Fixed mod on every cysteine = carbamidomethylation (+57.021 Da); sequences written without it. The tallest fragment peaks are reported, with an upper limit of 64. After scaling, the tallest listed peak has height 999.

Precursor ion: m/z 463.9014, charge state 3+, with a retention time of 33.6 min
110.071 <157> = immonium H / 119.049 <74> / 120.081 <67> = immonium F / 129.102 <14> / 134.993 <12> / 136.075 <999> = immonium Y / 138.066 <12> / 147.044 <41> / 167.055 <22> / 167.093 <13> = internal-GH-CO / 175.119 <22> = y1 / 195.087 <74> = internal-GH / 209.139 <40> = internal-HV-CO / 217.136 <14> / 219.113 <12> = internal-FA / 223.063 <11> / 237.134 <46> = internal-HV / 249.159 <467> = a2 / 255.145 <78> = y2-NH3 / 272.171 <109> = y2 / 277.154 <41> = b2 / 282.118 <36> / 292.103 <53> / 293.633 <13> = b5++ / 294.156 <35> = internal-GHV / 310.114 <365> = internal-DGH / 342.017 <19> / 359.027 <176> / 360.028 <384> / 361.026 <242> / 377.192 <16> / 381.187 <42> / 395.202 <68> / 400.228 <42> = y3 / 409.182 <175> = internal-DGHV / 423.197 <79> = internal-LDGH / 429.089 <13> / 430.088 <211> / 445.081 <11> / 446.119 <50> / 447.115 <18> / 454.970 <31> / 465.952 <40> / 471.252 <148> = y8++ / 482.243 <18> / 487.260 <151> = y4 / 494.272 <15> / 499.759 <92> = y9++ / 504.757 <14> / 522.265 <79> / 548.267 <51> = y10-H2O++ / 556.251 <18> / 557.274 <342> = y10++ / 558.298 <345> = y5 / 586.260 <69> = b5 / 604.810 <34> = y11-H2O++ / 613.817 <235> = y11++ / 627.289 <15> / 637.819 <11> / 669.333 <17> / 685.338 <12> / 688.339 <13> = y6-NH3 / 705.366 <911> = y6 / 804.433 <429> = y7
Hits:
- YLDGHVFASQPR, 0.99
Formula: C63H92N18O18
Calculated mass: 1388.6837 Da
Taxon: Homo sapiens
Neutral mass: 1388.682 Da
Order not shown by the fragments: none

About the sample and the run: Source species: Homo sapiens. Peptides were fragmented with HCD.